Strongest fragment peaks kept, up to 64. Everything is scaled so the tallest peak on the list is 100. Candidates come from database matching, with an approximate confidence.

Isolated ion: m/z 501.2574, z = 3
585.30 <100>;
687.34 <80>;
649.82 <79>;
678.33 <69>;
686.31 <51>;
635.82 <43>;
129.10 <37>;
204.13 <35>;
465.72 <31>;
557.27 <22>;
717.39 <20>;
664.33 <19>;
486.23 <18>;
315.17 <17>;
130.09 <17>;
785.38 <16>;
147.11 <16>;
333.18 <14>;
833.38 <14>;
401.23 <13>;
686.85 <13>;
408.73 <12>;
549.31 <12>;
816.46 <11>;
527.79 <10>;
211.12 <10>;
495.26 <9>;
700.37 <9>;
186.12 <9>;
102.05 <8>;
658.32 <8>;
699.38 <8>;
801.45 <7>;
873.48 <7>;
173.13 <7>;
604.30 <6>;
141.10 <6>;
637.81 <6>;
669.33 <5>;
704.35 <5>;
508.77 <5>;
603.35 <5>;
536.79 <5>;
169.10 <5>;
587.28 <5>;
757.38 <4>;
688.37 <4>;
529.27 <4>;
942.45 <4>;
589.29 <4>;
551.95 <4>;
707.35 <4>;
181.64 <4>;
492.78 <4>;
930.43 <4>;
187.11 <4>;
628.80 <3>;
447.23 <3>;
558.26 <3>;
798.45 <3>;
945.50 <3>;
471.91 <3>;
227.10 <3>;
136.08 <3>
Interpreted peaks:
147.11  y1
204.13  y2
333.18  y3
604.30  y5
717.39  y6
816.46  y7
408.73  y7++
945.50  y8
508.77  y9++
637.81  y11++
486.23  b4
557.27  b5
686.31  b6
785.38  b7
527.79  b9++
585.30  b10++
649.82  b11++
678.33  b12++
129.10  y1-H2O
130.09  y1-NH3
186.12  y2-H2O
187.11  y2-NH3
315.17  y3-H2O
587.28  y5-NH3
699.38  y6-H2O
700.37  y6-NH3
798.45  y7-H2O
628.80  y11-H2O++
707.35  y12-NH3++
211.12  b2-NH3
669.33  b12-H2O++
529.27  a5
658.32  a6
757.38  a7
495.26  p-H2O+++
102.05  immonium E
Top candidate: AREEAEVLRDEGK 99%
Formula: C61H104N20O24; Monoisotopic mass: 1500.7532 Da; Mass error: -1.9 ppm; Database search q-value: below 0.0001

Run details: The biological material was derived from Arabidopsis thaliana. Immunoprecipitation of tagged DCS proteins, on-bead Lys-C/trypsin digestion, StageTip cleanup; Easy-nLC 1200 with a 35 cm C18 column, 75 min gradient; Orbitrap Eclipse DDA with HCD fragmentation and ion-trap MS2. Sample details: genotype: DCS2 overexpression (YFP tag); treatment: immunoprecipitation bait DCS2 (YFP tag). The digesting enzyme was trypsin. Note that fragmentation was by HCD.